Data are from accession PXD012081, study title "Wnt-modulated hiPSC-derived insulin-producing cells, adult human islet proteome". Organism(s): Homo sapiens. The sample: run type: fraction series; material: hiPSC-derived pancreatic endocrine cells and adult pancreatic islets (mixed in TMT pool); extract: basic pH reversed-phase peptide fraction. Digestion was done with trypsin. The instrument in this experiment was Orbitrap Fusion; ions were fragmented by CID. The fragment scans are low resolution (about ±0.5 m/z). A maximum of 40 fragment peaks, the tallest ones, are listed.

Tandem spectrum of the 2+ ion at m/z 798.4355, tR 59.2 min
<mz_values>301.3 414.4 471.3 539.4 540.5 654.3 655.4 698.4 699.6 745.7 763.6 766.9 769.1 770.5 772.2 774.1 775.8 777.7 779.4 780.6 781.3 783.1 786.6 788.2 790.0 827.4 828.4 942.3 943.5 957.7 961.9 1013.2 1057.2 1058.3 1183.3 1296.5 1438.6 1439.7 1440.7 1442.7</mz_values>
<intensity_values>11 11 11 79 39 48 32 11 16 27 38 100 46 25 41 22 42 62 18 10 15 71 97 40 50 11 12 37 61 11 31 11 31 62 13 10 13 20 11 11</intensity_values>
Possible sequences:
1) (+229.16)-ALGLNEN(+0.98)DYK(+229.16) (prob. 95%)
Formula: C65[13C]8H116N14[15N]2O23
Intensity explained: 20%
Bond coverage: 6 of 9
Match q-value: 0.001
Neutral mass: 1594.856 Da
Order not fixed by the main ion series: L2-G3, L4-N5, Y9-K10
Peak labels: 301.3 b1 | 471.3 b3 | 654.3 y3 | 698.4 b5 | 769.1 y4 | 790.0 precursor-17^2+ | 827.4 b6 | 942.3 b7 | 1057.2 b8